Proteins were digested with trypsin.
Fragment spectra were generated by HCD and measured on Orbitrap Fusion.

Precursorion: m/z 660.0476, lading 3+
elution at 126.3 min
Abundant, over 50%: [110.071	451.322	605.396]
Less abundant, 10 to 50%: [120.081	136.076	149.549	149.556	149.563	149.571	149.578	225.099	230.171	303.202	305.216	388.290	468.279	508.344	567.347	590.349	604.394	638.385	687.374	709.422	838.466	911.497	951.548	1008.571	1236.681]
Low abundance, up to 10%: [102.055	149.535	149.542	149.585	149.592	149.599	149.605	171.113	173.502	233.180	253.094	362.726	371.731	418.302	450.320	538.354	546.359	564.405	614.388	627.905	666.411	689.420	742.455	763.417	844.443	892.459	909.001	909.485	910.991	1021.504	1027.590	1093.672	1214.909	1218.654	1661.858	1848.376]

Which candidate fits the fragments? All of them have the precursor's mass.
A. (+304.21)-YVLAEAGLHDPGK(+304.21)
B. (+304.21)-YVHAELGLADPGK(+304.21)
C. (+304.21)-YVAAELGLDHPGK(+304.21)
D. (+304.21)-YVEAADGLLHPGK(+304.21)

Option C. Match counts for b and y ions: 10 for A, 7 for B, 16 for C and 11 for D.

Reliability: near certain, 99%
Labelled peaks: 102.055 immonium E, 110.071 immonium H, 136.076 immonium Y, 171.113 internal VA, 225.099 internal DH-28, 253.094 internal DH, 303.202 y3^2, 305.216 whole tag, 371.731 y4^2, 451.322 y1, 468.279 b1, 508.344 y2, 567.347 b2, 605.396 y3, 638.385 b3, 687.374 b10^2, 709.422 b4, 742.455 y4, 838.466 b5, 951.548 b6, 1008.571 b7, 1027.590 y7, 1236.681 b9